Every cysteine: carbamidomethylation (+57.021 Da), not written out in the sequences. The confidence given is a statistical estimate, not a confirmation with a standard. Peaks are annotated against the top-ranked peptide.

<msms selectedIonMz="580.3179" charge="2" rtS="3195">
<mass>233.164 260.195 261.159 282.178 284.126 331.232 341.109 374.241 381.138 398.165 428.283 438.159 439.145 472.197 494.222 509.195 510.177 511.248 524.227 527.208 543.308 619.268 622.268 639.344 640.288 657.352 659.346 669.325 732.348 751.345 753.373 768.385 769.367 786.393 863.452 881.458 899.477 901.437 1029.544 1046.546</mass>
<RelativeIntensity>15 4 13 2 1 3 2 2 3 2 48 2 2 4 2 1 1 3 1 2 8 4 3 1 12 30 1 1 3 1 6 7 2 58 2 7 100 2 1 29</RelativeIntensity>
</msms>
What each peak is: y2 at 260.195, y3 at 331.232, y4 at 428.283, y5 at 543.308, y6 at 657.352, y7 at 786.393, y8 at 899.477, y9 at 1046.546, b2 at 261.159, b3 at 374.241, b6 at 732.348, y6-H2O at 639.344, y7-H2O at 768.385, y7-NH3 at 769.367, y8-H2O at 881.458, a2 at 233.164, int(PAL) at 282.178, int(NDPA) at 398.165, int(LEND) at 472.197
Proposed sequence: IFLENDPALK [almost certain]
Bond coverage: 8 of 9; Protein's organism: Bos taurus; Observed mass: 1158.621 Da; Residues the ladder does not order: L9-K10

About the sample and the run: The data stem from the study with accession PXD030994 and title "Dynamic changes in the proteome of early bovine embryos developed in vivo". Organism(s): Bos taurus. Embryo pools lysed, reduced, alkylated and Trypsin/LysC digested with PreOmics iST kit; one embryo-equivalent (~300 ng) on Aurora C18 nanoLC column, 120 min gradient, timsTOF Pro DDA-PASEF; spectral counting quantification. Proteolytic enzyme: trypsin. The instrument was timsTOF Pro.